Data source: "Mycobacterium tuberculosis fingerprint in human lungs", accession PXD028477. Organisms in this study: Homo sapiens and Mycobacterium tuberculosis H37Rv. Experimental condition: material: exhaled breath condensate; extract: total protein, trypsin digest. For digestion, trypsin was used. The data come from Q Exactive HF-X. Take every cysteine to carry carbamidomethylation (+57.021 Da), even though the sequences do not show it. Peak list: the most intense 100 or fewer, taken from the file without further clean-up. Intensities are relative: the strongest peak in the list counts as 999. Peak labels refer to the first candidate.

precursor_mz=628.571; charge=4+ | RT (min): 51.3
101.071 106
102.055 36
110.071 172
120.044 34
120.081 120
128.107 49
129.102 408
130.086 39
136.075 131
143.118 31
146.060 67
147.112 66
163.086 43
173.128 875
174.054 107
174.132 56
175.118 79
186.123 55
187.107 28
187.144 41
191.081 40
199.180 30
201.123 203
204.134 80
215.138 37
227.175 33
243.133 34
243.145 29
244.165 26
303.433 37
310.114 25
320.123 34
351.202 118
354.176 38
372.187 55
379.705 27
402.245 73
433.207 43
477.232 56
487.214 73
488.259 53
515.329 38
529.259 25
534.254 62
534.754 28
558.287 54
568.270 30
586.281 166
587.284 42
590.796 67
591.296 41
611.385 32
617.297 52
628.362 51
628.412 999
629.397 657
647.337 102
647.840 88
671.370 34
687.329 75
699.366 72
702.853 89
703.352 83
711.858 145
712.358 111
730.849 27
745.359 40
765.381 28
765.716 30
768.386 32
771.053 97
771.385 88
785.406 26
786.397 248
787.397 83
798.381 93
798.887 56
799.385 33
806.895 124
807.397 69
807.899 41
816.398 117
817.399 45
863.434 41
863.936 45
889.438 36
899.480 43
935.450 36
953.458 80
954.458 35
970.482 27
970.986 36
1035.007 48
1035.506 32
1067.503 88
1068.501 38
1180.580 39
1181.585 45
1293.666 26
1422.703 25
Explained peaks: 101.071 immonium Q | 102.055 immonium E | 110.071 immonium H | 120.081 immonium F | 129.102 y1-H2O | 130.086 y1-NH3 | 147.112 y1 | 173.128 a2 | 174.132 a2 isotope | 186.123 y2-H2O | 187.107 y2-NH3 | 199.180 int LL-CO | 201.123 b2 | 204.134 y2 | 215.138 int EL-CO | 227.175 int LL | 243.133 int EL | 243.145 int GGK | 320.123 int W[Trp->Kynurenin]E | 351.202 y3 | 372.187 int GGKE | 433.207 int IW[Trp->Kynurenin]E | 477.232 y8++ | 488.259 y4 | 534.254 y9++ | 534.754 y9++ isotope | 590.796 y10++ | 591.296 y10++ isotope | 617.297 y5 | 647.337 y11++ | 647.840 y11++ isotope | 687.329 b7 | 702.853 y12-H2O++ | 703.352 y12-H2O++ isotope | 711.858 y12++ | 712.358 y12++ isotope | 745.359 y6 | 768.386 b8-H2O | 771.053 y20+++ | 771.385 y20+++ isotope | 786.397 b8 | 787.397 b8 isotope | 798.381 y7-H2O | 799.385 y7-H2O isotope | 806.895 y13++ | 807.397 y13++ isotope | 807.899 y13++ 2nd isotope | 816.398 y7 | 817.399 y7 isotope | 863.434 y14++ | 863.936 y14++ isotope | 899.480 b9 | 935.450 y8-H2O | 953.458 y8 | 954.458 y8 isotope | 970.482 y16++ | 970.986 y16++ isotope | 1035.007 y17++ | 1035.506 y17++ isotope | 1067.503 y9 | 1068.501 y9 isotope | 1180.580 y10 | 1181.585 y10 isotope | 1293.666 y11 | 1422.703 y12
Sequence: TVGGKEDVIW[Trp->Kynurenin]ELLNHAQEHFGK
How sure: fairly high
Calculated mass: 2510.2554 Da
Bonds covered: 18 of 21
Source protein: Serotransferrin (TF, Q29443)
Protein's organism: Bos taurus